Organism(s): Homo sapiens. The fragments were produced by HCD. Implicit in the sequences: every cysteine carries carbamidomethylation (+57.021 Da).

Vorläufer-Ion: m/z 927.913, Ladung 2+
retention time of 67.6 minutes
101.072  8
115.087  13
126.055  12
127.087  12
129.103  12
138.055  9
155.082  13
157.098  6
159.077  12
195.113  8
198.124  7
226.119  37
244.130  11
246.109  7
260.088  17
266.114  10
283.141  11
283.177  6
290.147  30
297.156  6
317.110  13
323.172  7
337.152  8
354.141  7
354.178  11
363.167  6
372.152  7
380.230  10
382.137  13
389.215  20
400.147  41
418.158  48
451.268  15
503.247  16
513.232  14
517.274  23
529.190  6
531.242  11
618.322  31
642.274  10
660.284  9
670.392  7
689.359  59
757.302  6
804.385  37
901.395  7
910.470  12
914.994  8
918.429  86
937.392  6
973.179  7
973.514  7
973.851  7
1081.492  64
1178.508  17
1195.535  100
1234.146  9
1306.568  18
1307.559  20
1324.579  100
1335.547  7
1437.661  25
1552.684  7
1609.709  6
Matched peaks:
- 290.147: y2
- 389.215: y3
- 517.274: y4
- 618.322: y5
- 689.359: y6
- 804.385: y7
- 918.429: y8
- 1081.492: y9
- 1195.535: y10
- 1324.579: y11
- 1437.661: y12
- 1552.684: y13
- 1609.709: y14
- 159.077: b2
- 246.109: b3
- 418.158: b5
- 531.242: b6
- 660.284: b7
- 937.392: b9
- 901.395: y8-NH3
- 1178.508: y10-NH3
- 1306.568: y11-H2O
- 1307.559: y11-NH3
- 400.147: b5-H2O
- 513.232: b6-H2O
- 642.274: b7-H2O
- 757.302: b8-NH3
- 503.247: a6
- 260.088: internal SGD
- 317.110: internal GSGD
- 101.072: imm. Q
First choice: TGSGDIENYNDATQVRD
Probability: 99%
Modified residues: none
Theoretical neutral mass: 1853.8028 Da
Residues the ladder does not order: T1-G2, R16-D17